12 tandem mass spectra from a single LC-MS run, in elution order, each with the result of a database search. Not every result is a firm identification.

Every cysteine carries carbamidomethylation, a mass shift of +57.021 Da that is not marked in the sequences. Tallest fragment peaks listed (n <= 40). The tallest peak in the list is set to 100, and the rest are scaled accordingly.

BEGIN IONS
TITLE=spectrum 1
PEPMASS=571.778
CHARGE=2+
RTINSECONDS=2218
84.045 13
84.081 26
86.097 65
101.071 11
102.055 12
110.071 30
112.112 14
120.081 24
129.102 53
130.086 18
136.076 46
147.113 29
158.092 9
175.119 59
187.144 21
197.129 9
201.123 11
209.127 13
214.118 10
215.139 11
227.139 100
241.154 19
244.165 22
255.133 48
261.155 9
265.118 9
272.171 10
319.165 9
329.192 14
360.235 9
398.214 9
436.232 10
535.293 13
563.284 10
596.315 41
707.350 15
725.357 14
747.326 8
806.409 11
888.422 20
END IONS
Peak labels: 147.11 [y1], 261.16 [y3], 398.21 [y4], 596.32 [y6], 725.36 [y7], 888.42 [y8], 255.13 [b2], 129.10 [y1-H2O], 130.09 [y1-NH3], 707.35 [y7-H2O], 227.14 [a2], 84.05 [imm(E-H2O)], 84.08 [imm(K-NH3)], 86.10 [imm(L/I)], 102.06 [imm(E)], 110.07 [imm(H)], 136.08 [imm(Y)]
Likeliest peptide: [Delta:H(2)C(2)]-DLYEPTHGGK
Certainty: leaning

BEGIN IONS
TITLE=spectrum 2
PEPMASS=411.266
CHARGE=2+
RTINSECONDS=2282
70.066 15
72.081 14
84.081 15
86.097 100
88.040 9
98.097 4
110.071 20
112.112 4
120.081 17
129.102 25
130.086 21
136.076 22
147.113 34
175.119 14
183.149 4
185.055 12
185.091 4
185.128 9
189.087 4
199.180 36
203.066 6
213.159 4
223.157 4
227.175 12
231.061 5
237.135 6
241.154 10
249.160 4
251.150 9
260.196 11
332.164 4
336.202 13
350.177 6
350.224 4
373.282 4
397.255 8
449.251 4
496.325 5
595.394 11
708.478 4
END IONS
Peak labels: 147.11 [y1], 260.20 [y2], 373.28 [y3], 449.25 [b4], 129.10 [y1-H2O], 130.09 [y1-NH3], 98.10 [a1], 185.13 [a2], 199.18 [int. II-CO], 213.16 [int. VI], 227.18 [int. II], 237.14 [int. HV], 72.08 [imm(V)], 84.08 [imm(K-NH3)], 86.10 [imm(L/I)], 110.07 [imm(H)]
Likeliest peptide: [Delta:H(2)C(2)]-VSHVIIK
Certainty: fairly confident
Intensity explained: 62%; Species: Mus musculus

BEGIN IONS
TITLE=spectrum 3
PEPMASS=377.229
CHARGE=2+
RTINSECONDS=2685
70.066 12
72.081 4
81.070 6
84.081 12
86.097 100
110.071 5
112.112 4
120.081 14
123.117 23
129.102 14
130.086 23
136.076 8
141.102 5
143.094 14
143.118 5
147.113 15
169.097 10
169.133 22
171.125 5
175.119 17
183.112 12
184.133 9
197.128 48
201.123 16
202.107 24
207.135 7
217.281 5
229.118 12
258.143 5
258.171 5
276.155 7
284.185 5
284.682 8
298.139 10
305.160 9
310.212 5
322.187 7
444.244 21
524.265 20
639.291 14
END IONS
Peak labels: 147.11 [y1], 276.16 [y2], 444.24 [y4], 197.13 [b2], 310.21 [b3], 129.10 [y1-H2O], 130.09 [y1-NH3], 258.14 [y2-H2O], 112.11 [a1], 169.13 [a2], 141.10 [int. PA-CO], 169.10 [int. PA], 298.14 [int. PAE], 70.07 [imm(P)], 84.08 [imm(K-NH3)], 86.10 [imm(L/I)]
Likeliest peptide: [Delta:H(2)C(2)]-LGIPAEK
Certainty: fairly confident
Intensity explained: 55%

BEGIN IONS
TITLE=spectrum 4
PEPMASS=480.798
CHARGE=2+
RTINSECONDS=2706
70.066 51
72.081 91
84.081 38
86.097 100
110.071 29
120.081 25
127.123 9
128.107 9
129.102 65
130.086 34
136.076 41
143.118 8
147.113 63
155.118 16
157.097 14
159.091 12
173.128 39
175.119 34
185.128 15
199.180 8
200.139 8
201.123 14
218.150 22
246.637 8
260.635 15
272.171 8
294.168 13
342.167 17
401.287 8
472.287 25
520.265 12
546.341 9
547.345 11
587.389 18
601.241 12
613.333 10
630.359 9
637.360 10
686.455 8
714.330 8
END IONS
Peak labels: 147.11 [y1], 218.15 [y2], 155.12 [b1], 630.36 [b6], 129.10 [y1-H2O], 130.09 [y1-NH3], 200.14 [y2-H2O], 201.12 [y2-NH3], 613.33 [b6-NH3], 127.12 [a1], 472.29 [precursor-NH3++], 84.08 [imm(K-NH3)], 86.10 [imm(L/I)], 136.08 [imm(Y)]
Likeliest peptide: [Delta:H(2)C(2)]-KAYGLALAK
Certainty: leaning

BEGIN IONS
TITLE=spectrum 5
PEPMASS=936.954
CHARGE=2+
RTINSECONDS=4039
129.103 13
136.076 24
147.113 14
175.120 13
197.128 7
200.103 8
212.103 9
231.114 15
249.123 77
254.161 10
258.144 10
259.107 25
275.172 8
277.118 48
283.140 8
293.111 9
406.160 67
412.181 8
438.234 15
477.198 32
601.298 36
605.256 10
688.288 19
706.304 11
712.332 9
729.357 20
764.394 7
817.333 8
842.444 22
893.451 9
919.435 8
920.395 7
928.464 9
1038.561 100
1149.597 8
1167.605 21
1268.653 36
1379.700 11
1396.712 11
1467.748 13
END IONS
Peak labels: 147.11 [y1], 275.17 [y2], 438.23 [y3], 601.30 [y4], 729.36 [y5], 842.44 [y6], 1038.56 [y8], 1167.61 [y9], 1268.65 [y10], 1396.71 [y11], 1467.75 [y12], 277.12 [b2], 406.16 [b3], 477.20 [b4], 605.26 [b5], 706.30 [b6], 129.10 [y1-H2O], 258.14 [y2-NH3], 712.33 [y5-NH3], 1149.60 [y9-H2O], 259.11 [b2-H2O], 688.29 [b6-H2O], 817.33 [b7-H2O], 249.12 [a2], 197.13 [int. PV], 200.10 [int. AQ], 293.11 [int. YE], 764.39 [int. PVLQYY], 136.08 [imm(Y)]
Likeliest peptide: [Acetyl]-AYEAQTEPVLQYYQK
Certainty: leaning

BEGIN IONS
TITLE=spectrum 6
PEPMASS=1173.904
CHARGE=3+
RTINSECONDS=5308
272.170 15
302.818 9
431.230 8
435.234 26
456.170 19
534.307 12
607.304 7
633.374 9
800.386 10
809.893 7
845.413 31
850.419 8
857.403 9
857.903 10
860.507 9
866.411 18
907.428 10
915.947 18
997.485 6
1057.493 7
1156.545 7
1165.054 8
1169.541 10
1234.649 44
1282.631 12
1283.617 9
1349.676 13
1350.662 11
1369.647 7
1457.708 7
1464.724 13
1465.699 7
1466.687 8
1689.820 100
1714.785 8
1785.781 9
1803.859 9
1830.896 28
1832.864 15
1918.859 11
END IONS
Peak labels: 272.17 [y2], 435.23 [y3], 534.31 [y4], 633.37 [y5], 860.51 [y7], 1234.65 [y10], 1349.68 [y11], 1464.72 [y12], 1689.82 [y14], 845.41 [y14++], 607.30 [b5], 850.42 [b7], 997.49 [b8], 1169.54 [b10], 1282.63 [b11], 1369.65 [b12], 866.41 [b15++], 1830.90 [b16], 915.95 [b16++], 800.39 [b14-H2O++], 1714.79 [b15-NH3], 857.40 [b15-H2O++], 857.90 [b15-NH3++], 907.43 [b16-NH3++], 456.17 [int. PQDD]
Likeliest peptide: [Delta:H(2)C(2)]-LGCHLKDFGDLSFTNVPQDDPYNNLVVYPR
Certainty: leaning

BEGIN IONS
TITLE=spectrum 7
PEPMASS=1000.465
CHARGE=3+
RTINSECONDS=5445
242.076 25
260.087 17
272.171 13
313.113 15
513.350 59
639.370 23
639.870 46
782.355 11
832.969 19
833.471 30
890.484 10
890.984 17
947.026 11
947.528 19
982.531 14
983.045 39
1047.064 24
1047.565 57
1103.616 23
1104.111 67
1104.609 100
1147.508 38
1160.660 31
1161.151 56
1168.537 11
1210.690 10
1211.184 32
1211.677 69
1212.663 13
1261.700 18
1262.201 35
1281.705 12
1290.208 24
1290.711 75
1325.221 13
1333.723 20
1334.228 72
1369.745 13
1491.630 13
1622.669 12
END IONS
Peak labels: 782.36 [y6], 1168.54 [y10], 1491.63 [y12], 1622.67 [y13], 1147.51 [y20++]
Likeliest peptide: AASVYTLPAGADFLMCYSVAEGYYSHR
Certainty: tentative

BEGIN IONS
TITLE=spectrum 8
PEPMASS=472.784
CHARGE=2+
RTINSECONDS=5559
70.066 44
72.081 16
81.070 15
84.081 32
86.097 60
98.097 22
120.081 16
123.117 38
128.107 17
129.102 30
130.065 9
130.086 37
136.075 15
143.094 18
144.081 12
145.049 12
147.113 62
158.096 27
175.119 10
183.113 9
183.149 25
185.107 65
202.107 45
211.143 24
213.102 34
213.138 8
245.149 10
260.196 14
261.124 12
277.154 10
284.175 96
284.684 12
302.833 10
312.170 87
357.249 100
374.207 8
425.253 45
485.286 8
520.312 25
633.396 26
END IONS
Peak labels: 147.11 [y1], 260.20 [y2], 357.25 [y3], 520.31 [y4], 633.40 [y5], 312.17 [b2], 425.25 [b3], 129.10 [y1-H2O], 130.09 [y1-NH3], 98.10 [a1], 284.18 [a2], 183.15 [int. PI-CO], 211.14 [int. PI], 261.12 [int. YP], 277.15 [int. IY], 374.21 [int. IYP], 70.07 [imm(P)], 72.08 [imm(V)], 84.08 [imm(K-NH3)], 86.10 [imm(L/I)], 136.08 [imm(Y)]
Likeliest peptide: [Delta:H(2)C(2)]-VWIYPIK
Certainty: fairly confident
Intensity explained: 68%; Species: Mus musculus

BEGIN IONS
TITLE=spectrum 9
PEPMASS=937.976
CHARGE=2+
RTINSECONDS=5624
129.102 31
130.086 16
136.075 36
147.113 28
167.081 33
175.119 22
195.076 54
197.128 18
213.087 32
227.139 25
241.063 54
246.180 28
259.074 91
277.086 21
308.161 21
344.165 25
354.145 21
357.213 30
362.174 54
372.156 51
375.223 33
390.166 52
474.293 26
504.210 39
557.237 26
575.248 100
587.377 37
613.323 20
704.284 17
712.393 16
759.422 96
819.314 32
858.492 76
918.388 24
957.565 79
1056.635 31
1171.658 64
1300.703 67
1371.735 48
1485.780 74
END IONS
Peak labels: 147.11 [y1], 246.18 [y2], 375.22 [y3], 474.29 [y4], 587.38 [y5], 759.42 [y7], 858.49 [y8], 957.57 [y9], 1056.64 [y10], 1171.66 [y11], 1300.70 [y12], 1371.74 [y13], 1485.78 [y14], 277.09 [b2], 390.17 [b3], 504.21 [b4], 575.25 [b5], 704.28 [b6], 819.31 [b7], 918.39 [b8], 129.10 [y1-H2O], 130.09 [y1-NH3], 357.21 [y3-H2O], 213.09 [b2-CH4SO], 259.07 [b2-H2O], 372.16 [b3-H2O], 557.24 [b5-H2O], 362.17 [a3]
Likeliest peptide: [Acetyl]-M[Oxidation]SINAEDVVVGDLVEVK
Certainty: fairly confident
Intensity explained: 79%; Species: Mus musculus

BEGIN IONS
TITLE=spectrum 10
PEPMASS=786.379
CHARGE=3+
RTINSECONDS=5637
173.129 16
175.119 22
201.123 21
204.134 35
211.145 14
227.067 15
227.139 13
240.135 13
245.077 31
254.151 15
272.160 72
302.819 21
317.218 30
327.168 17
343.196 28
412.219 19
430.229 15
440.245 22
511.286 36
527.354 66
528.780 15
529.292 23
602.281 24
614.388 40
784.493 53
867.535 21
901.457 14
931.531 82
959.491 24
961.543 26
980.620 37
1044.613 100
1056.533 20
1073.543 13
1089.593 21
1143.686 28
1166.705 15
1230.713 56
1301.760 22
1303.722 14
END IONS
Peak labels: 961.54 [y8], 1089.59 [y9], 1303.72 [y11], 245.08 [b2], 227.07 [b2-H2O]
Likeliest peptide: [Acetyl]-SDLEM[Oxidation]QYETLQEELMALKK
Certainty: doubtful

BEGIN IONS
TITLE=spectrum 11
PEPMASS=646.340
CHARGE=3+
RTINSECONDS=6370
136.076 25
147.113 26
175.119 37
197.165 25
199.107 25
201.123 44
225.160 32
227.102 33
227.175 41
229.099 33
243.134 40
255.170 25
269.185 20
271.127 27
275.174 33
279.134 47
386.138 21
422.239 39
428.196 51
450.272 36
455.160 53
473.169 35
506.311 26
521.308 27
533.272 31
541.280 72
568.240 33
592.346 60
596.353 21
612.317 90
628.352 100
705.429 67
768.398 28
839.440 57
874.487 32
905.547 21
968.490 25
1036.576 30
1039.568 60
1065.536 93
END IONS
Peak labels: 175.12 [y1], 506.31 [y4], 768.40 [y6], 839.44 [y7], 968.49 [y8], 1065.54 [y9], 533.27 [y9++], 428.20 [b4], 541.28 [b5], 612.32 [b6]
Likeliest peptide: [Delta:H(2)C(2)]-LGACLAFLPEAFDFIAR
Certainty: fairly confident
Intensity explained: 31%; Species: Mus musculus

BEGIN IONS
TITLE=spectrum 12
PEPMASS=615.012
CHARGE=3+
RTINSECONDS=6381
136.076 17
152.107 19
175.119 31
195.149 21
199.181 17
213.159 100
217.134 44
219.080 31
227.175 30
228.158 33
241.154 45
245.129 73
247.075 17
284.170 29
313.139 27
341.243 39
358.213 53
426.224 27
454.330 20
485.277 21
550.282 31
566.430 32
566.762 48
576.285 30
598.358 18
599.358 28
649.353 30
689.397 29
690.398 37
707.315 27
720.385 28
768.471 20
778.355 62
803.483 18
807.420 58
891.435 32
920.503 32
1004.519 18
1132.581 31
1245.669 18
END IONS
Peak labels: 284.17 [y2], 576.29 [y4], 707.32 [y5], 778.36 [y6], 891.44 [y7], 1004.52 [y8], 1132.58 [y10], 1245.67 [y11], 241.15 [b2], 485.28 [b4], 598.36 [b5], 768.47 [b7], 213.16 [a2], 358.21 [int. PFI], 599.36 [int. PFILGA], 136.08 [imm(Y)]
Likeliest peptide: [Delta:H(2)C(2)]-LTPFILGALIAMYEHK
Certainty: fairly confident
Intensity explained: 42%; Species: Mus musculus

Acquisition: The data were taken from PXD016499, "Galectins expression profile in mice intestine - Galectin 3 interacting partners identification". Derived from Mus musculus. Conditions of this sample: strain: C57BL/6; material: jejunum enterocytes. Proteins were proteolysed with trypsin. Which fragmentation method? HCD.